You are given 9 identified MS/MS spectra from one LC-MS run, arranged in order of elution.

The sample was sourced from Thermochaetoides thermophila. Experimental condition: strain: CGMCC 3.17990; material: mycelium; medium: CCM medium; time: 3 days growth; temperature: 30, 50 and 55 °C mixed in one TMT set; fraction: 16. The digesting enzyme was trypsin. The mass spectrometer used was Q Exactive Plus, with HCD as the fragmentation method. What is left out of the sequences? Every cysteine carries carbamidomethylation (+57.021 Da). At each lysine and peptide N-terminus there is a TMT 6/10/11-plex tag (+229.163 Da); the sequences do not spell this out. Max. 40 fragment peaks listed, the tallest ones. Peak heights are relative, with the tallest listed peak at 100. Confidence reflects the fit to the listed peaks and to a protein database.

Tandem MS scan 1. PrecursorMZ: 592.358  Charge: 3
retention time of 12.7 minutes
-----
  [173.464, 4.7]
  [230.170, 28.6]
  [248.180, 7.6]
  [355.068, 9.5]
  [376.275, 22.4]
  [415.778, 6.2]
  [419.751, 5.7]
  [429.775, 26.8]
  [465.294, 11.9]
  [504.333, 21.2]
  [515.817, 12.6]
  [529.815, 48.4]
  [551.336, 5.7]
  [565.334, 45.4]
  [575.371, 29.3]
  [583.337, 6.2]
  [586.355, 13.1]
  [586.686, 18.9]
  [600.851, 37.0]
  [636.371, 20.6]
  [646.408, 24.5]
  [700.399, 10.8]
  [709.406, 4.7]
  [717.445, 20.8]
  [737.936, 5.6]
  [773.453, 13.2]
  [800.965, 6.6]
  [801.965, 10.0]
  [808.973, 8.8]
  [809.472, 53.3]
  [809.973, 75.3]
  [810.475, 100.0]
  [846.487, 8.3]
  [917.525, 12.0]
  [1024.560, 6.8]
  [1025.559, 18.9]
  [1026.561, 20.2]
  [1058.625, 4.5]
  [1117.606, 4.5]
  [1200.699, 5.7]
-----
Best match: AKAEAEAAAQK
P(correct): 0.99
Could also be: n/a
Marked peaks: 376.28 = y1+ +K, 504.33 = y2+ +Q, 575.37 = y3+ +A, 646.41 = y4+ +A, 717.45 = y5+ +A, 846.49 = y6+ +E, 917.53 = y7+ +A, 1117.61 = y9+ +AE, 737.94 = y10++ +K, 429.78 = b4++, 465.29 = b5++ +A, 1058.63 = b6+ +E, 529.82 = b6++, 565.33 = b7++ +A, 1200.70 = b8+ +A, 600.85 = b8++, 636.37 = b9++ +A, 700.40 = b10++ +Q, 586.36 = prec-H2O+++, 586.69 = prec-NH3+++, 230.17 = tag ion

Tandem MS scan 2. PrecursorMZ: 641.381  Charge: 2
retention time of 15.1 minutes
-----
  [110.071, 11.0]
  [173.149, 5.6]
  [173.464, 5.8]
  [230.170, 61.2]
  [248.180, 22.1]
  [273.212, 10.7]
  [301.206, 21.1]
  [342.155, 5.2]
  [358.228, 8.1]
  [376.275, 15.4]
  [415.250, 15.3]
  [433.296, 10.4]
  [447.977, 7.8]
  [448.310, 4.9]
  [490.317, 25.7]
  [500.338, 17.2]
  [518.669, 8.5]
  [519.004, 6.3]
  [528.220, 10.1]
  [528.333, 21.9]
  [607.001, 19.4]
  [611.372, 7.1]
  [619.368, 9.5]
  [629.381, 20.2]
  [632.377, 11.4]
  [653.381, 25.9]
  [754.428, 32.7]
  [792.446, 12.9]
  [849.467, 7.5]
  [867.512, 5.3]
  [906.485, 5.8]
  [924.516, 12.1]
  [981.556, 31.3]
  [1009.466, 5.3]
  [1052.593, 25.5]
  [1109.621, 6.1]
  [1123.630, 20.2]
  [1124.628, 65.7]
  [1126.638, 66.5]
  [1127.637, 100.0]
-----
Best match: AGGITYGGK
P(correct): 0.99
Could also be: n/a
Marked peaks: 376.28 = y1+ +K, 433.30 = y2+ +G, 490.32 = y3+ +G, 653.38 = y4+ +Y, 754.43 = y5+ +T, 867.51 = y6+ +I, 981.56 = y8+ +GG, 301.21 = b1+ +A, 358.23 = b2+ +G, 415.25 = b3+ +G, 528.33 = b4+ +I, 629.38 = b5+ +T, 792.45 = b6+ +Y, 849.47 = b7+ +G, 906.49 = b8+ +G, 611.37 = b5-H2O+, 273.21 = a1+, 500.34 = a4+, 632.38 = prec-H2O++, 230.17 = tag ion

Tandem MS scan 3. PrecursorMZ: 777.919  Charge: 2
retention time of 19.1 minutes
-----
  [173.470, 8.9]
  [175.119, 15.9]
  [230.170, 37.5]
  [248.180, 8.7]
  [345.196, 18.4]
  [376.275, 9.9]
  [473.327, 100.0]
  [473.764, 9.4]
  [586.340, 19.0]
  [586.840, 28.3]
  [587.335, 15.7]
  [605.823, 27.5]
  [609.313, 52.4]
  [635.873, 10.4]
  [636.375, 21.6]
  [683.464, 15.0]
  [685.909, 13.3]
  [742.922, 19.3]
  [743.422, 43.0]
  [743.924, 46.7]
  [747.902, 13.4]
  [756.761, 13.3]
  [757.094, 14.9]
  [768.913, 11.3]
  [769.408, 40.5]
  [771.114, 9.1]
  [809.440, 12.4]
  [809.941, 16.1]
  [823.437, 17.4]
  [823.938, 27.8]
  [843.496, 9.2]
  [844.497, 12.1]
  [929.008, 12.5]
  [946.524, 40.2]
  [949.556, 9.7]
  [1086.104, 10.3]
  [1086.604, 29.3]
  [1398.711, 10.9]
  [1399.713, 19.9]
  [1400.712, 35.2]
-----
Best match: DKEDFWTR
P(correct): 0.90
Could also be: n/a
Marked peaks: 175.12 = y1+ +R, 609.31 = y4+ +FWT, 605.82 = y7++ +KED, 345.20 = b1+ +D, 946.52 = b4+ +KED, 473.76 = b4++, 768.91 = prec-H2O++, 769.41 = prec-NH3++, 230.17 = tag ion

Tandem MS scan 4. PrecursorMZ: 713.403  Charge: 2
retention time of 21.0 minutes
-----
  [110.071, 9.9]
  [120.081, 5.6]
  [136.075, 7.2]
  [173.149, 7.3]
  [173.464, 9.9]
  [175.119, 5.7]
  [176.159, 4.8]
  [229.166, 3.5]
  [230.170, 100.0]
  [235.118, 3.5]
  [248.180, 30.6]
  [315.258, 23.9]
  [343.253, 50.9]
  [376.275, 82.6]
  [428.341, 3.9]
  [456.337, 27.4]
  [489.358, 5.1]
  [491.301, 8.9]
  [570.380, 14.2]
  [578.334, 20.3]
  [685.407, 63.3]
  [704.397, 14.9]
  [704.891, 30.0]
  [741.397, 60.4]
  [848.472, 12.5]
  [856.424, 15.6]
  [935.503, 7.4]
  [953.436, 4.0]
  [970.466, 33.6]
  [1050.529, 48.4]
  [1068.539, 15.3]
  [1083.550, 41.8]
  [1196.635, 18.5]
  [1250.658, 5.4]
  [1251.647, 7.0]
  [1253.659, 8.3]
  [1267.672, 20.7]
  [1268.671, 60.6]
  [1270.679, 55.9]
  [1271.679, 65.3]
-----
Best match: LLNDYSDK
P(correct): 0.99
Could also be: n/a
Marked peaks: 376.28 = y1+ +K, 491.30 = y2+ +D, 578.33 = y3+ +S, 741.40 = y4+ +Y, 856.42 = y5+ +D, 970.47 = y6+ +N, 1083.55 = y7+ +L, 343.25 = b1+ +L, 456.34 = b2+ +L, 570.38 = b3+ +N, 685.41 = b4+ +D, 848.47 = b5+ +Y, 935.50 = b6+ +S, 1050.53 = b7+ +D, 953.44 = y6-NH3+, 315.26 = a1+, 428.34 = a2+, 704.40 = prec-H2O++, 704.89 = prec-NH3++, 136.08 = imm Y, 230.17 = tag ion

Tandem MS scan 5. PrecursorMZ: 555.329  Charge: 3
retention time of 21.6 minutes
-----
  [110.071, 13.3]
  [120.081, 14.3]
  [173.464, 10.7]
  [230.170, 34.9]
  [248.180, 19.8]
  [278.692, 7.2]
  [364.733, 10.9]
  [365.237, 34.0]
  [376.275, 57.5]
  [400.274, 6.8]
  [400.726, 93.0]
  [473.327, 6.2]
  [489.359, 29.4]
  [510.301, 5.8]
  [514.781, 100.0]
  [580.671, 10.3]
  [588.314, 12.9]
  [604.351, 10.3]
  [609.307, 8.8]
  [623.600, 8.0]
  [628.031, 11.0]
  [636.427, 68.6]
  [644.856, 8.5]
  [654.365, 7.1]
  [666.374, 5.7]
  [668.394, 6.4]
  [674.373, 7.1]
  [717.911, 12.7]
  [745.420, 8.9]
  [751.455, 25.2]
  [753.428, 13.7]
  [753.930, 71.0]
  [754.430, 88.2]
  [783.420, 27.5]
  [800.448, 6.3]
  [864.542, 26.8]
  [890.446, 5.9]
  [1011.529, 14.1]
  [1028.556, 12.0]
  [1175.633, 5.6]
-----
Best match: AVREDIDFIK
P(correct): 0.99
Could also be: n/a
Marked peaks: 376.28 = y1+ +K, 489.36 = y2+ +I, 636.43 = y3+ +F, 751.46 = y4+ +D, 864.54 = y5+ +I, 400.27 = b2+ +AV, 278.69 = b3++ +R, 800.45 = b5+ +ED, 400.73 = b5++, 1028.56 = b7+ +ID, 514.78 = b7++, 1175.63 = b8+ +F, 588.31 = b8++, 644.86 = b9++ +I, 668.39 = b4-NH3+, 783.42 = b5-NH3+, 1011.53 = b7-NH3+, 120.08 = imm F, 230.17 = tag ion

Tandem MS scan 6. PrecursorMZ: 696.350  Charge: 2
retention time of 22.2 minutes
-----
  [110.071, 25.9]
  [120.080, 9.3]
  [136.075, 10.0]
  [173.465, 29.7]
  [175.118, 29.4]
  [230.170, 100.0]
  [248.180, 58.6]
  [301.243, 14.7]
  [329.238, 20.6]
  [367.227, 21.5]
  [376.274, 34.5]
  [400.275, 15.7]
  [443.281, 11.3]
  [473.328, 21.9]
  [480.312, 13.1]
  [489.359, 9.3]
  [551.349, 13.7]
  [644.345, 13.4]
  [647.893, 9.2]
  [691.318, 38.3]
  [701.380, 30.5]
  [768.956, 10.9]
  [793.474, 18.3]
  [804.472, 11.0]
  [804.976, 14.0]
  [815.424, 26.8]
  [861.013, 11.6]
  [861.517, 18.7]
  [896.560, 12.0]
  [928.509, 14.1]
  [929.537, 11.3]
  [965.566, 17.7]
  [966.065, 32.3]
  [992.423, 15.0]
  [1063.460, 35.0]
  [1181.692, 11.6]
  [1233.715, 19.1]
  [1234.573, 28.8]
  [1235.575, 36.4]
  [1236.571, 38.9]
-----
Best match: VAWDNLCER
P(correct): 0.99
Could also be: n/a
Marked peaks: 175.12 = y1+ +R, 691.32 = y5+, 992.42 = y7+ +WD, 1063.46 = y8+ +A, 329.24 = b1+ +V, 400.28 = b2+ +A, 701.38 = b4+ +WD, 815.42 = b5+ +N, 928.51 = b6+ +L, 301.24 = a1+, 230.17 = tag ion

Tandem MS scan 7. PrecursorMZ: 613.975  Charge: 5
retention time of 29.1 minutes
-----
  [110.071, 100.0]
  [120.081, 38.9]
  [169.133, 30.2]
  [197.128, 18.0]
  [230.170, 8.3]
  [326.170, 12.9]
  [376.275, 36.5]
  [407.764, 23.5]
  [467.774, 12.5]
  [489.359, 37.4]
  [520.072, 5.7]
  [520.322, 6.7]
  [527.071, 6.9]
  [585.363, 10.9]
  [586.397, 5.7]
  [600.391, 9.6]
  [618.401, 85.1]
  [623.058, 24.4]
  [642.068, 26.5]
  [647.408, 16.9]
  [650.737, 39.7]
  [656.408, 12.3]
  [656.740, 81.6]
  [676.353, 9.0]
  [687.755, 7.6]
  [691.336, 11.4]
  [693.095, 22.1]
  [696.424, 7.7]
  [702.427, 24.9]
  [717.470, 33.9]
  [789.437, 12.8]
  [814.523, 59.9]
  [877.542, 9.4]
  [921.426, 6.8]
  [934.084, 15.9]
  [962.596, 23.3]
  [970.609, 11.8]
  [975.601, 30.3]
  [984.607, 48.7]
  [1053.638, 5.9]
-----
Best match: KMTDIINRPILLTHFPVEIK
P(correct): 0.99
Could also be: n/a
Marked peaks: 376.28 = y1+ +K, 489.36 = y2+ +I, 618.40 = y3+ +E, 717.47 = y4+ +V, 814.52 = y5+ +P, 407.76 = y5++, 467.77 = b4++, 877.54 = b11++, 585.36 = b11+++, 934.08 = b12++ +L, 623.06 = b12+++, 984.61 = b13++ +T, 656.74 = b13+++, 702.43 = b14+++ +H, 600.39 = y3-H2O+, 975.60 = b13-H2O++, 169.13 = int. PV-CO, 197.13 = int. PV, 326.17 = int. PVE, 110.07 = imm H, 120.08 = imm F, 230.17 = tag ion

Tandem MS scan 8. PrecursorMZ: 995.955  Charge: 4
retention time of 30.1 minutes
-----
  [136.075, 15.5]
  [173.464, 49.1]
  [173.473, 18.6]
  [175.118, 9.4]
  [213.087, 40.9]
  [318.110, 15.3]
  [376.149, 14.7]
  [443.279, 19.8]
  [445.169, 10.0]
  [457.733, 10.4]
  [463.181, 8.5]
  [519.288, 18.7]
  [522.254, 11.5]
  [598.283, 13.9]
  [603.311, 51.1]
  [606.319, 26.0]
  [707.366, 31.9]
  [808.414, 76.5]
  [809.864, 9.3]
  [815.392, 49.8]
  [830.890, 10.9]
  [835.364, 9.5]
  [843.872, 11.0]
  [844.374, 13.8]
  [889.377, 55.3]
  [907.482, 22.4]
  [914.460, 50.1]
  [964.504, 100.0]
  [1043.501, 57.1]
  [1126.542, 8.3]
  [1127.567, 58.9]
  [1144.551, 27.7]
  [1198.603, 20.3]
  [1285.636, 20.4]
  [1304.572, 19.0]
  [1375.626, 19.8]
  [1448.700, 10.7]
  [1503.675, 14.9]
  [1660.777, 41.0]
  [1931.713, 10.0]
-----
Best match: NVCPDVETCAQNCIMEGIPDYSAYGVTTSGSSLR
P(correct): 0.99
Could also be: n/a
Marked peaks: 175.12 = y1+ +R, 519.29 = y5+, 606.32 = y6+ +S, 707.37 = y7+ +T, 808.41 = y8+ +T, 907.48 = y9+ +V, 964.50 = y10+ +G, 1127.57 = y11+ +Y, 1198.60 = y12+ +A, 1285.64 = y13+ +S, 1448.70 = y14+ +Y, 1660.78 = y16+ +PD, 830.89 = y16++, 443.28 = b2+ +NV, 603.31 = b3+ +C, 815.39 = b5+ +PD, 914.46 = b6+ +V, 1043.50 = b7+ +E, 1144.55 = b8+ +T, 1304.57 = b9+ +C, 1375.63 = b10+ +A, 1503.68 = b11+ +Q, 1126.54 = b8-H2O+, 213.09 = int. PD, 318.11 = int. MEG, 376.15 = int. PDY, 463.18 = int. PDYS, 136.08 = imm Y

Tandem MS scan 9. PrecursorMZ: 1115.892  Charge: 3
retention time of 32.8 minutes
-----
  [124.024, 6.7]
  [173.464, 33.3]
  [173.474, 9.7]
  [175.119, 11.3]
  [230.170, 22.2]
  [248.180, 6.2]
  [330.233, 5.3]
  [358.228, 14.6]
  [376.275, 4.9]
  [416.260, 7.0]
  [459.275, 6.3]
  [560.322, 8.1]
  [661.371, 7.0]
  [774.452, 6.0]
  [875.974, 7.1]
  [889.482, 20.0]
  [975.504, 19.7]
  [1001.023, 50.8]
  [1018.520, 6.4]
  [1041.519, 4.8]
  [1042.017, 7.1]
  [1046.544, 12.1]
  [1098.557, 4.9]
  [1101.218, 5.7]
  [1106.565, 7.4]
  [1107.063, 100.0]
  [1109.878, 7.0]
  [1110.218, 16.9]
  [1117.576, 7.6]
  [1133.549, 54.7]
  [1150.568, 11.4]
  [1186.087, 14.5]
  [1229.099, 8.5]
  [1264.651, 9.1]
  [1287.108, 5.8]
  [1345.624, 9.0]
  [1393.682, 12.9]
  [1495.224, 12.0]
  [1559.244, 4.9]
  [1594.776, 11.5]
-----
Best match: QTTTLDEDPDSYKEFAAPFWEQLR
P(correct): 0.99
Could also be: n/a
Marked peaks: 175.12 = y1+ +R, 416.26 = y3+ +QL, 975.50 = y7+, 1046.54 = y8+ +A, 1117.58 = y9+ +A, 1264.65 = y10+ +F, 1393.68 = y11+ +E, 875.97 = y12++ +K, 1001.02 = y14++ +SY, 1107.06 = y16++ +PD, 1229.10 = y18++ +ED, 358.23 = b1+ +Q, 459.28 = b2+ +T, 560.32 = b3+ +T, 661.37 = b4+ +T, 774.45 = b5+ +L, 889.48 = b6+ +D, 1018.52 = b7+ +E, 1133.55 = b8+ +D, 1345.62 = b10+ +PD, 1041.52 = b14++, 1150.57 = b16++ +FA, 1186.09 = b17++ +A, 1098.56 = y16-NH3++, 330.23 = a1+, 1109.88 = prec-H2O+++, 1110.22 = prec-NH3+++, 230.17 = tag ion, 1042.02 = b14++ iso1